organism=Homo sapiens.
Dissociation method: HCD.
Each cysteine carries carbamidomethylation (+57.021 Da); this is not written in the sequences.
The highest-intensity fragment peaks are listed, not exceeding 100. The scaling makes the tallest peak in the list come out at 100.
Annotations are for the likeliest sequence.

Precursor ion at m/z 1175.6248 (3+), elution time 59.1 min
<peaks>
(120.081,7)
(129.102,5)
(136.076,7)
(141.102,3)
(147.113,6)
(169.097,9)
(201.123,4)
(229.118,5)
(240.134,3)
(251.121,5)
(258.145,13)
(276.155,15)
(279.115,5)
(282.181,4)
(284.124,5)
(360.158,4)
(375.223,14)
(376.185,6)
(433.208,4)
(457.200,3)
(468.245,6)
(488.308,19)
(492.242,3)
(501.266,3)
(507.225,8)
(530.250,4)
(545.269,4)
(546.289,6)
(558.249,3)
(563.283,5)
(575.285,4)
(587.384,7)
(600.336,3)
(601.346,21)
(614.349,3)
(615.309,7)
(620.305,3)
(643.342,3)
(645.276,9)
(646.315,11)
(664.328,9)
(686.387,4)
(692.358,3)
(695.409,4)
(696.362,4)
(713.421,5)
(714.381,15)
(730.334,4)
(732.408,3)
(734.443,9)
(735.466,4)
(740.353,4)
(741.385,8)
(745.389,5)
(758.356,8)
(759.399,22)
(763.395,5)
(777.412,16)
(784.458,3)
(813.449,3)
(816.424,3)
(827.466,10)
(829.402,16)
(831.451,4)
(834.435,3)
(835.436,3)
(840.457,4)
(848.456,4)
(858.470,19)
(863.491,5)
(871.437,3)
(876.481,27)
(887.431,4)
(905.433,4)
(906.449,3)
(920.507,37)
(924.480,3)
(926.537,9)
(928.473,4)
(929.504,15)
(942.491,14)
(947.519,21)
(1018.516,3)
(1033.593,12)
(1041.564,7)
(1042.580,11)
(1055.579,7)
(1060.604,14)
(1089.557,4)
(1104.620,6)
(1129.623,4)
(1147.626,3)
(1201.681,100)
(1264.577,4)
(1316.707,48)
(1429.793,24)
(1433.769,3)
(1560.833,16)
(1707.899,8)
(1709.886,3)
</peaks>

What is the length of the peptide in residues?
The peptide has 34 residues.

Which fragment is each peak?
ion	m/z
y(11)	1201.68
y(12)	1316.71
y(8)	920.51
b(9)	876.48
y(13)	1429.79
b(8)-H2O	759.40
y(11)^2	601.35
b(10)	947.52
y(4)	488.31
b(9)-H2O	858.47
y(14)	1560.83
b(8)	777.41
y(2)	276.16
b(10)-H2O	929.50
y(3)	375.22
b(11)	1060.60
y(2)-H2O	258.15
y(9)	1033.59
b(7)-H2O	646.32
y(6)	734.44
b(7)	664.33
PA internal	169.10
y(15)	1707.90
DLFM internal	507.23
PALGEF internal	615.31
Imm-Y	136.08
Imm-F	120.08
PALGE internal	468.25
y(10)	1104.62
DLF internal	376.19
y(1)	147.11
y(7)	863.49
FM internal	279.12
b(6)	563.28
DPA internal	284.12
y(1)-H2O	129.10
FM-CO internal	251.12
DL internal	229.12
PAL internal	282.18
b(6)-H2O	545.27
MLD internal	360.16
b(12)-H2O	1129.62
GEFV internal	433.21
LS internal	201.12
PA-CO internal	141.10
b(5)	492.24
b(12)	1147.63
b(15)	1433.77

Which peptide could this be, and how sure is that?
ALYGSATLVALSTGQGVDLFMLDPALGEFVLVEK, probability 0.99

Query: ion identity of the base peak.
m/z 1201.681 is identified as y(11), representing the last 11 residues (PALGEFVLVEK), charge 1+.

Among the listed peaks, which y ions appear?
y1, y2, y3, y4, y6, y7, y8, y9, y10, y11, y12, y13, y14 and y15.